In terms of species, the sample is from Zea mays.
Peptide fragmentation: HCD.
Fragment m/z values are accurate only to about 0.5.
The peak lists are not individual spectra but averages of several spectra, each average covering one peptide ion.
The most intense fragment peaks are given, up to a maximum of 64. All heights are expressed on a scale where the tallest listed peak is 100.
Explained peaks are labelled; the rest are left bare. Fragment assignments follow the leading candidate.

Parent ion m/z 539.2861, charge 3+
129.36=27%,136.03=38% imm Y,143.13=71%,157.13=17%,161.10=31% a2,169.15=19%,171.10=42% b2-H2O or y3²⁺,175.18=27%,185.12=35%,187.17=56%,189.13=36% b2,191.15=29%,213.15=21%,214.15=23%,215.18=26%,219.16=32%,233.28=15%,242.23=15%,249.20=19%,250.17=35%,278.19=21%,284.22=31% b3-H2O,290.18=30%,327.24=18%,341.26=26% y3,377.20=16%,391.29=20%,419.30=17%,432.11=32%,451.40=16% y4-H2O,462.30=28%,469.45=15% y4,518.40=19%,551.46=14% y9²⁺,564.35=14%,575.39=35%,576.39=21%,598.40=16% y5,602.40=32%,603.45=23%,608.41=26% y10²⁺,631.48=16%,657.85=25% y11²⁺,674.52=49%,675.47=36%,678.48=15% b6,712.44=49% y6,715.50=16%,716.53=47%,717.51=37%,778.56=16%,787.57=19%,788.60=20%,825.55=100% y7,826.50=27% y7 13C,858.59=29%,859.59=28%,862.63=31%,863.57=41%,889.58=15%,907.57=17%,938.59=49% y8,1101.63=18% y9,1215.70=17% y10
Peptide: STLVNYILNEQHGK
Certainty: 99%
PTMs: none
Calculated mass: 1614.8366 Da
Order not fixed by the main ion series: S1-T2, H12-K14